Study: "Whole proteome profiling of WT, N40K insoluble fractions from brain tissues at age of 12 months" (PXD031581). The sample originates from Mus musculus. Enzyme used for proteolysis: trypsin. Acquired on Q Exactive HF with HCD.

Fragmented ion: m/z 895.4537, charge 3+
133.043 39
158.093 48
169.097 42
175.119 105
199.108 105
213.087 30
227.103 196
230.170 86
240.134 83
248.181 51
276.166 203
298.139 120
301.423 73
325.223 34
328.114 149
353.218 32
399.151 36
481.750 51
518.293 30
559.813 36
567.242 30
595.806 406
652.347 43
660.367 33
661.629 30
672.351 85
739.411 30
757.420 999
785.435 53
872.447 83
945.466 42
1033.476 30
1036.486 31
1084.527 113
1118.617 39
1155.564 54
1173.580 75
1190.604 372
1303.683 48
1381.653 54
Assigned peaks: 133.043 -> immonium C(cam) | 158.093 -> y1-NH3 | 169.097 -> internal-AP | 175.119 -> y1 | 199.108 -> internal-PE-CO | 213.087 -> internal-PD | 227.103 -> internal-PE | 230.170 -> tag ion | 240.134 -> internal-PAA | 276.166 -> y2 | 298.139 -> internal-PEA | 328.114 -> internal-PDD | 353.218 -> internal-PAAL | 399.151 -> internal-APDD | 481.750 -> b6 2+ | 518.293 -> y4 | 567.242 -> internal-PDDPAA | 595.806 -> b8 2+ | 652.347 -> b9 2+ | 660.367 -> y6 | 672.351 -> b4-NH3 | 739.411 -> y7-H2O | 757.420 -> y7 | 785.435 -> b5-NH3 | 872.447 -> y8 | 945.466 -> b6-NH3 | 1084.527 -> y10 | 1155.564 -> y11 | 1173.580 -> b8-NH3 | 1190.604 -> b8 | 1303.683 -> b9 | 1381.653 -> y13
Best candidate: (tmt)-SRSELC(cam)LDLPEAPDDPAALETR (confident)
Molecular formula: C110[13C]4H187N30[15N]O41S | Matched intensity: 92% | Bond coverage: 11 of 21 | Species: Mus musculus